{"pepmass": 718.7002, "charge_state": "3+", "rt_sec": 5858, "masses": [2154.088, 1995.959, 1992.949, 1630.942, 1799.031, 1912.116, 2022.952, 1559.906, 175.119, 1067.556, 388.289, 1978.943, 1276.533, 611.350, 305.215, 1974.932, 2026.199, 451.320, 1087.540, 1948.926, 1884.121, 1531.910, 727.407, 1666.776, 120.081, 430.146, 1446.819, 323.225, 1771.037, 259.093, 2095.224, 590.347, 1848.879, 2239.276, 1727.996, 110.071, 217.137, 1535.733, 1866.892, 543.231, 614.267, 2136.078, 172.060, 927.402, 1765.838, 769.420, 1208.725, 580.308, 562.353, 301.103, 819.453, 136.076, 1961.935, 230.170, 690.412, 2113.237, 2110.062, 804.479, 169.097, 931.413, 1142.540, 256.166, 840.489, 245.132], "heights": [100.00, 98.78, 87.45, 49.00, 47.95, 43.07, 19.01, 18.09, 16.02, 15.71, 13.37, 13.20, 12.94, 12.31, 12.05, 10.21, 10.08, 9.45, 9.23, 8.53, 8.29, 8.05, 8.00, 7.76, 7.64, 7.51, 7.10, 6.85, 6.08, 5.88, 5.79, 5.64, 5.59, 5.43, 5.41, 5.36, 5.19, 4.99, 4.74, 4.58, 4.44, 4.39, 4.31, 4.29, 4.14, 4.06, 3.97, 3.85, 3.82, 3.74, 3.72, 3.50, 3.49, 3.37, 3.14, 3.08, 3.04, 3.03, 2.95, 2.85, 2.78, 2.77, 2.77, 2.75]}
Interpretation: unassigned

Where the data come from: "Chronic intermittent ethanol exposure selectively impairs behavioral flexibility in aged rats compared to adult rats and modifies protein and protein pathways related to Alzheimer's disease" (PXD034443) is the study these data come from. Sampled organism(s): Rattus norvegicus. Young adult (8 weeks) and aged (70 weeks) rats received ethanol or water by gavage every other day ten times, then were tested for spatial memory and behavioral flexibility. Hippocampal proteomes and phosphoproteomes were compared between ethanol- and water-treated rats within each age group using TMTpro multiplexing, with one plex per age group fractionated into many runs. Recorded for this sample: material: hippocampus; time: aged (70 weeks old at start); tmt mix: ethanol gavage and water gavage rats; fraction: 9. Proteins were proteolysed with trypsin. Instrument: Q Exactive HF.